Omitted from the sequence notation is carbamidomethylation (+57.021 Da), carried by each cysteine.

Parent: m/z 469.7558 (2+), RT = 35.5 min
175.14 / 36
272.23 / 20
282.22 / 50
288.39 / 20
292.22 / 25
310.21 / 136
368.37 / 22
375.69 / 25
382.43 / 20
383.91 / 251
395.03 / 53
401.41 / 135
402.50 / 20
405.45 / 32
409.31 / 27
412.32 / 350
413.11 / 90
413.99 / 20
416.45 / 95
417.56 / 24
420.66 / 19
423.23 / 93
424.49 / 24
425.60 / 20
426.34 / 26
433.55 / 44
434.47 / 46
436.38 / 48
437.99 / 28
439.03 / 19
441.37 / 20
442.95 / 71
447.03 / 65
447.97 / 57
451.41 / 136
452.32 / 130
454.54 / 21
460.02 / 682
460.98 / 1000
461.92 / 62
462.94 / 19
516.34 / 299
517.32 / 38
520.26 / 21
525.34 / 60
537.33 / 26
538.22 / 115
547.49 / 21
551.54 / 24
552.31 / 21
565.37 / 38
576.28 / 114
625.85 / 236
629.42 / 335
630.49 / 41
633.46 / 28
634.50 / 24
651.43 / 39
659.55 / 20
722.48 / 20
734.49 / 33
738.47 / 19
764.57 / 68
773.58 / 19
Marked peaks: 175.14 [y1] | 401.41 [y3] | 516.34 [y4] | 629.42 [y5] | 383.91 [y6++] | 412.32 [y7++] | 310.21 [b3] | 423.23 [b4] | 538.22 [b5] | 651.43 [b6] | 292.22 [b3-H2O] | 520.26 [b5-H2O] | 282.22 [a3] | 460.98 [p-H2O++] | 402.50 [y3 13C] | 517.32 [y4 13C] | 630.49 [y5 13C]
Rank 1: N(deam)GHIDIIR
Match probability: 0.99
Mass error: -1.2 ppm
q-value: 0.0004
Source protein: Caskin-1 (Caskin1, Q6P9K8)
Location: 199-206
Organism: Mus musculus
Residues whose order the peaks leave open: none

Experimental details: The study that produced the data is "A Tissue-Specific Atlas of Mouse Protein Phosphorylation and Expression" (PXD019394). Sample origin: Mus musculus. Sample details: run type: fraction series; material: brain; extract: whole proteome, in-gel tryptic digest; fraction: 3. Cleaved with trypsin. Fragment spectra were generated by CID and measured on LTQ Orbitrap. Low-resolution MS/MS; allow 0.5 m/z on fragment masses.